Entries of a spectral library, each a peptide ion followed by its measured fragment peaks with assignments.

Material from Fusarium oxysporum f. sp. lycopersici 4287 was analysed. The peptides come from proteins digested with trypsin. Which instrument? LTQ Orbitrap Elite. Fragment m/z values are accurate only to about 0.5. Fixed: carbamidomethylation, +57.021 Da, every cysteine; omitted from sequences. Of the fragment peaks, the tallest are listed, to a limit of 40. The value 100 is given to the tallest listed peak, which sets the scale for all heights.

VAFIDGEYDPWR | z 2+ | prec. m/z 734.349
120.21 21 immonium F
129.13 18
130.16 9
136.11 20 immonium Y
143.14 16 a2
171.18 35 b2
175.05 12 y1
185.22 20
191.13 11
213.06 10
226.02 11
230.05 15
233.18 35
244.04 22
245.16 13
261.15 9
273.12 14
318.21 20 b3
319.04 9
376.22 10
397.24 10
417.20 10
439.50 10
441.10 18
458.32 100 y3
459.25 28 y3+i
484.59 9
503.65 9
564.15 10
575.65 11
622.11 14
644.83 13
688.38 53
736.53 13 y5
802.37 11
922.53 45 y7
923.42 16 y7+i
1037.51 70 y8
1038.56 17 y8+i
1150.61 23 y9
P(correct): 99%

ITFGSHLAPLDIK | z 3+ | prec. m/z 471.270
120.24 13 immonium F
129.18 52 y1-H2O
130.16 55 y1-NH3
142.19 47
147.16 99 y1
152.13 12
167.54 14
187.15 60 a2
197.18 14 b2-H2O
215.17 27 b2
221.19 47
225.14 13
242.20 15 y2-H2O
251.17 17
260.22 100 y2
261.18 14
282.15 23
326.19 54
375.35 19 y3
395.23 16
397.24 19
401.20 15 b4-H2O
411.31 17
429.26 16
453.99 16 y8²⁺ or b9-H2O²⁺
466.27 23
502.26 13
514.35 22
530.30 11
542.31 21
585.41 55 y5
586.42 18 y5+i
613.37 32
615.36 12
643.39 19 b6
656.44 33 y6
657.48 14 y6+i
714.48 24
769.58 18 y7
938.57 12
P(correct): 99%

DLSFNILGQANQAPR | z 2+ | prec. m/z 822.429
174.97 9 y1
185.12 14
186.03 9
188.27 36
201.17 42 a2
207.06 11
228.12 15
229.17 15
254.78 11
262.11 20
272.17 37 y2
298.20 33 b3-H2O
316.15 18 b3
343.18 17 y3
349.12 17
417.55 9
445.18 19 b4-H2O
454.38 9 y4-NH3
462.17 8
482.35 8
513.30 9
542.17 8
557.23 12
560.14 17 b5-NH3
577.23 11 b5
585.44 10 y5
598.66 8
616.40 11
627.09 10
656.34 19 y6
690.49 21 b6
784.36 16 y7
841.55 100 y8
842.56 23
937.60 8 y9-NH3
954.66 100 y9
955.67 26 y9+i
1067.65 26 y10
1181.76 24 y11
1182.77 9 y11+i
P(correct): 99%

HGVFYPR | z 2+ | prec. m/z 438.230
120.20 6 immonium F
129.15 8
136.07 9 immonium Y
140.02 6
150.06 5
156.95 9
158.21 8 y1-NH3
167.08 17 a2
175.12 14 y1
195.20 42 b2
196.06 5
210.14 4
212.20 7
222.18 6
224.84 4
230.19 6
248.06 7
249.89 4
255.16 58 y2-NH3
259.14 11
272.14 20 y2
276.14 23 b3-H2O
283.08 8
294.20 11 b3
304.15 22
321.06 7
324.06 5
325.92 9
343.91 16
401.38 4
418.13 12 y3-NH3
419.84 5
435.22 9 y3
582.44 24 y4
583.44 4 y4+i
681.50 22 y5
682.49 5 y5+i
738.46 100 y6
739.48 28 y6+i
740.30 4
P(correct): 99%

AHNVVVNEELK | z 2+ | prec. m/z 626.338
129.14 18 y1-H2O
130.10 14
136.07 10
147.14 19 y1
149.05 38
166.11 15
167.12 16
181.15 21 a2
192.12 30
209.12 100 b2
221.09 92
222.09 37
223.15 68
225.11 61
226.05 15
227.14 40
239.14 30
240.08 17
241.25 15
281.15 18
283.04 22
295.11 32 a3
297.15 44
299.08 24
313.20 17
323.18 34 b3
355.16 15
359.02 12
369.02 14
371.18 32
373.16 11
422.33 15 b4
521.49 11
590.92 16 y10²⁺
632.29 14 y5
731.36 21 y6
830.58 29 y7
929.56 16 y8
1043.62 39 y9
1044.57 19 y9+i
P(correct): 99%

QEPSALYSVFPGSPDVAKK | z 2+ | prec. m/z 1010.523
129.15 23 y1-H2O
136.12 17 immonium Y
138.17 16
184.12 21
185.14 25
230.07 22 a2
238.13 28
240.06 20 b2-H2O
256.12 44
258.11 29 b2
328.21 71
329.14 15
341.21 25
346.16 15
369.21 28
383.20 18
407.26 28
445.32 20 y4
454.30 22
478.20 43
490.26 30
496.22 27 b5-NH3
504.36 18
514.15 16
609.44 35 b6-NH3
624.33 26
639.26 16
657.45 44 y6
697.70 19
752.48 17
898.64 100 y9
899.56 61 y9+i
900.53 20
906.51 21
1002.72 15
1045.67 56 y10
1046.65 39 y10+i
1144.74 18 y11
1231.81 30 y12
1232.84 33
P(correct): 99%